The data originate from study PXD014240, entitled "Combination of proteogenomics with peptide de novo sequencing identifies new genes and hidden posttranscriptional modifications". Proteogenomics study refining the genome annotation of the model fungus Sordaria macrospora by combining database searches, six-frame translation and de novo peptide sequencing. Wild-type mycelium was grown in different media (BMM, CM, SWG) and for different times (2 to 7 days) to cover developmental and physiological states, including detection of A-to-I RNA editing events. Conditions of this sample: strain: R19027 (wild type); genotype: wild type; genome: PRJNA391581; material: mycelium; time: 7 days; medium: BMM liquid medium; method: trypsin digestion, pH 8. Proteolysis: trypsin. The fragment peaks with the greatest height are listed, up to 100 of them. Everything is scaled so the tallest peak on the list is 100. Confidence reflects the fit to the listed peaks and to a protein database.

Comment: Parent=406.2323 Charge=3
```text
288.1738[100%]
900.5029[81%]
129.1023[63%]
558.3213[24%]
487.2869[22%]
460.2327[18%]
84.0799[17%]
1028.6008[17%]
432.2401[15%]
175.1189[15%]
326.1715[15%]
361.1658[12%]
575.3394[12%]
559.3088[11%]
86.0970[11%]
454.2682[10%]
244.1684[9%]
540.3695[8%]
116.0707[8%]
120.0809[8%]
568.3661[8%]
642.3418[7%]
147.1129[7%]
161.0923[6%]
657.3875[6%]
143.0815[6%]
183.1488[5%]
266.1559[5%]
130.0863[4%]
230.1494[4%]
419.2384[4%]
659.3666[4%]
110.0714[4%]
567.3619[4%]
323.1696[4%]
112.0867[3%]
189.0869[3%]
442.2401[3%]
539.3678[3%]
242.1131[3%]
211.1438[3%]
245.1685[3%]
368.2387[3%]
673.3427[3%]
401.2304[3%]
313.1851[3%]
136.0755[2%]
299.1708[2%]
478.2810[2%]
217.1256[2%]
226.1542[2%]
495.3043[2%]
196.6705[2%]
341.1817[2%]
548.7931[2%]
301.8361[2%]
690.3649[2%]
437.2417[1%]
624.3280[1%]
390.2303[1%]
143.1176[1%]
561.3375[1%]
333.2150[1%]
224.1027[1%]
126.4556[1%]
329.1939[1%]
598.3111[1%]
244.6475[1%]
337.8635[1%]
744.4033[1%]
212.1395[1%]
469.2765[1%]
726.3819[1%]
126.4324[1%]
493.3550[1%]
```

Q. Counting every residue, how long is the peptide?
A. It has 10 residues.

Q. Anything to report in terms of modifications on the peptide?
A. No modification to report.

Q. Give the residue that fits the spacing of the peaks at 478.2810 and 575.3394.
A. The two peaks differ by 97.0584; this matches proline (P), residue mass 97.0528.

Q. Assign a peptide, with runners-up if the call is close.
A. STKPLDPFRR, secure

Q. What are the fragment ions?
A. Imm-K-NH3 84.0799; Imm-L/I 86.0970; Imm-R-NH3 112.0867; Imm-F 120.0809; a2 161.0923; y1 175.1189; int. PL-CO 183.1488; b2 189.0869; int. PL 211.1438; int. TK-H2O 212.1395; int. KP 226.1542; int. TK 230.1494; y4^2 288.1738; b3-H2O 299.1708; int. PLD 326.1715; int. PFR 401.2304; y7-NH3^2 442.2401; int. KPLD 454.2682; y3 478.2810; y4-NH3 558.3213; y4 575.3394; b6-H2O 624.3280; b6 642.3418; y5-NH3 673.3427; y5 690.3649; y7 900.5029; y8 1028.6008
Another precursor seems to contribute: RGM(ox)VVVAPGSVK, charge 3, m/z 405.90; its peaks: y1 147.1129; y3 333.2150; b3 361.1658; b4 460.2327; y5 487.2869; y7 657.3875